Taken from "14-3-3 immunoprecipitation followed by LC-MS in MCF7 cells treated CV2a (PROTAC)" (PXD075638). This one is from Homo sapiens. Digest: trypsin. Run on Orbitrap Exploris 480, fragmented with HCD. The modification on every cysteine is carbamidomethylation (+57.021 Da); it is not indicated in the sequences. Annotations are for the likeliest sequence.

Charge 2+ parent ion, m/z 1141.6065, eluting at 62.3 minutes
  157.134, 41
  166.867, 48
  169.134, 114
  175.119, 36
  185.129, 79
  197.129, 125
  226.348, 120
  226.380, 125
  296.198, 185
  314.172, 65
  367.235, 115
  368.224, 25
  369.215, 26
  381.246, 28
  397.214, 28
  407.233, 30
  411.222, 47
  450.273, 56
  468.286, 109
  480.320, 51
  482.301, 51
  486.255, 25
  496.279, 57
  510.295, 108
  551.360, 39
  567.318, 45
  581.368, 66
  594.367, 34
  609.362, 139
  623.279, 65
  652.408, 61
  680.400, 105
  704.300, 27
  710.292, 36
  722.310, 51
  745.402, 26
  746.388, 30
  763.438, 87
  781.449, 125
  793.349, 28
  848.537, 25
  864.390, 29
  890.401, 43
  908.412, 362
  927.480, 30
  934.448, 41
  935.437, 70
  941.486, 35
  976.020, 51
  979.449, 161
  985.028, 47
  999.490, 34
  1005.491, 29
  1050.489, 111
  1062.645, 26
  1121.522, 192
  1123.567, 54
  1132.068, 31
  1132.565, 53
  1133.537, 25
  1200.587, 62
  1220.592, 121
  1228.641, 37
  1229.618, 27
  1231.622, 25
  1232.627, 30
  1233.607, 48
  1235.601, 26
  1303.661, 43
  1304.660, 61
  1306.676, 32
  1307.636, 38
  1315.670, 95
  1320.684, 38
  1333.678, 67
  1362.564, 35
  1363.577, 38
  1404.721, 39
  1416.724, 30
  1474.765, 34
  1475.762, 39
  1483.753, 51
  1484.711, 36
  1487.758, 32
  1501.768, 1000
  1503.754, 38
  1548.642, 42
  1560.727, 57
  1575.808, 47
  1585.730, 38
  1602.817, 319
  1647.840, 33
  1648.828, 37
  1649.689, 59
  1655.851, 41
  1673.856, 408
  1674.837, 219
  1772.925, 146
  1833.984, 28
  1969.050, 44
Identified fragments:
  157.134 a_2
  169.134 int(PV-CO)
  185.129 b_2
  197.129 int(PV)
  296.198 int(PVV)
  314.172 b_3
  367.235 int(PVVA)
  369.215 int(VATP)
  411.222 b_4
  468.286 int(PVVAT)
  482.301 a_5
  510.295 b_5
  581.368 a_6
  609.362 b_6
  623.279 y_6
  652.408 a_7
  680.400 b_7
  763.438 b_8-H2O
  781.449 b_8
  793.349 y_8-H2O
  890.401 y_9-H2O
  908.412 y_9
  976.020 y_21-H2O++
  979.449 y_10
  985.028 y_21++
  1050.489 y_11
  1121.522 y_12
  1220.592 y_13
  1315.670 y_14-H2O
  1333.678 y_14
  1404.721 y_15
  1483.753 y_16-H2O
  1501.768 y_16
  1602.817 y_17
  1655.851 y_18-H2O
  1673.856 y_18
  1772.925 y_19
  1969.050 y_21
Sequence: LAEPVVATPALVAAAPTSPDHSPA
Match probability: 0.99
Not ruled out: n/a
Mods: none | Formula: C102H164N26O33 | Monoisotopic mass: 2281.1954 Da | Mass error: +1.3 ppm | Intensity explained: 65% | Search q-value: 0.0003 | Observed mass: 2281.198 Da